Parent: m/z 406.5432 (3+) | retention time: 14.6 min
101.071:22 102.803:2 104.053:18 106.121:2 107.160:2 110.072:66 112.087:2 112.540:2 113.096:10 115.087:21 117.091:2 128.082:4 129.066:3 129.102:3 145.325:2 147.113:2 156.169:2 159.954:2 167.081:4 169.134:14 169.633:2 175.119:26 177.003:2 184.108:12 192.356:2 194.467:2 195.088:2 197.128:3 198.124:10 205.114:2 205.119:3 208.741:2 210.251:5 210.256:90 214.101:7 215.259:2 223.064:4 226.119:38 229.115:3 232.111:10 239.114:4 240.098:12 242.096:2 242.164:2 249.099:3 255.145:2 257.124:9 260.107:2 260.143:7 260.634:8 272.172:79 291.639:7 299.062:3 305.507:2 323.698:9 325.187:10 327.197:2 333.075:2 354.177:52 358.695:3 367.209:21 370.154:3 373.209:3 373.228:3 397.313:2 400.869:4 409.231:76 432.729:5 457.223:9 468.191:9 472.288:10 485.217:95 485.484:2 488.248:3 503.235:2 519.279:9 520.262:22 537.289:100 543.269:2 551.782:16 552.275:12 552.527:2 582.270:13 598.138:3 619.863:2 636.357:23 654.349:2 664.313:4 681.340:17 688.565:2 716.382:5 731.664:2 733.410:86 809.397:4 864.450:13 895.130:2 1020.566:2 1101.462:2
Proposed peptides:
  PQQMPVQHPR | 0.90
Chemical formula: C52H84N18O14S; Calculated mass: 1216.6135 Da; Bond coverage: 8 of 9; Species: Homo sapiens; Observed mass: 1216.608 Da; Residues the ladder does not order: P1-Q2
Peaks accounted for: y1 = 175.119, y2 = 272.172, y3 = 409.231, y3²⁺ = 205.119, y4 = 537.289, y5 = 636.357, y6 = 733.410, y6²⁺ = 367.209, y7 = 864.450, y7²⁺ = 432.729, b2 = 226.119, b3 = 354.177, b4 = 485.217, b5 = 582.270, b6 = 681.340, b7 = 809.397, y2-NH3 = 255.145, y4-H2O = 519.279, y4-NH3 = 520.262, y4-NH3²⁺ = 260.634, y6-NH3 = 716.382, y6-NH3²⁺ = 358.695, y8-NH3²⁺ = 488.248, y9-NH3²⁺ = 552.275, b4-NH3 = 468.191, b6-NH3 = 664.313, a2 = 198.124, a4 = 457.223, parent-NH3³⁺ = 400.869, int. PV-CO = 169.134, int. PV = 197.128, int. QM-CO = 232.111, int. QQ = 257.124, int. QM = 260.107, int. PVQ = 325.187, imm Q = 101.071, imm M = 104.053, imm H = 110.072, imm R-NH3 = 112.087

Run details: The analysed material came from Homo sapiens. The sample: strain: U2OS; material: cells; extract: SUMO-modified peptides enriched; method: Q Exactive HF, fractionated; fraction: fraction 4. Ion dissociation was performed by HCD.